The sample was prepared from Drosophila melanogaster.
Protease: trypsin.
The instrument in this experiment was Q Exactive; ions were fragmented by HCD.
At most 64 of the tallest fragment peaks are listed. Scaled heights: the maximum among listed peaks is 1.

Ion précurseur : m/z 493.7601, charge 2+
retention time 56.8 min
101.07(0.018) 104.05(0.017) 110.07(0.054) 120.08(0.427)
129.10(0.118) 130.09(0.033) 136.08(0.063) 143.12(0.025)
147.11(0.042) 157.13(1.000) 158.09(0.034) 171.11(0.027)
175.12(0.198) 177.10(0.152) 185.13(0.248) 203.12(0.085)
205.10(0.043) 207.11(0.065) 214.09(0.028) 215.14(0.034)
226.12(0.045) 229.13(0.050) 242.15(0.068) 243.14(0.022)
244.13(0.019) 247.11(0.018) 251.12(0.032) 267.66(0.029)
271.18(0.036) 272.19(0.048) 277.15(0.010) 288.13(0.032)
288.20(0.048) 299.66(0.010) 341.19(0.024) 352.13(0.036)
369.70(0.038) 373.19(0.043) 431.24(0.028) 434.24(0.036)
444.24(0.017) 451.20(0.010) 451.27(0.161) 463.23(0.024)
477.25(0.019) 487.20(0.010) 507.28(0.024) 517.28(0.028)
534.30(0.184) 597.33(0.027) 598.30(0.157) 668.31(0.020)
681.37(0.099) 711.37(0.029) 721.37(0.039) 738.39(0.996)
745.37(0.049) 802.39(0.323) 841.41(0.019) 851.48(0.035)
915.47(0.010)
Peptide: ALGFM(ox)YLR (firm)
Modified residues: oxidation on M5 | Chemical formula: C46H71N11O11S | Precursor mass error: +0.1 ppm | Share of listed intensity explained: 81% | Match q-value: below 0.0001 | Measured neutral mass: 985.506 Da | Order not shown by the fragments: none
Ion assignments: 157.13 a2+; 738.39 y6-CH4SO+; 120.08 F immonium; 802.39 y6+; 185.13 b2+; 175.12 y1+; 534.30 y4-CH4SO+; 451.27 y3+; 598.30 y4+; 177.10 int(GF-CO); 681.37 y5-CH4SO+; 242.15 b3+; 136.08 Y immonium; 745.37 y5+; 288.20 y2+; 373.19 y5++; 205.10 int(GF); 434.24 y3-NH3+; 352.13 int(GFM(ox)); 271.18 y2-NH3+; 851.48 y7-CH4SO+; 158.09 y1-NH3+; 267.66 y4-CH4SO++; 171.11 int(LG); 143.12 int(LG-CO); 341.19 y5-CH4SO++; 104.05 M immonium; 277.15 int(YL); 915.47 y7+; 299.66 y4++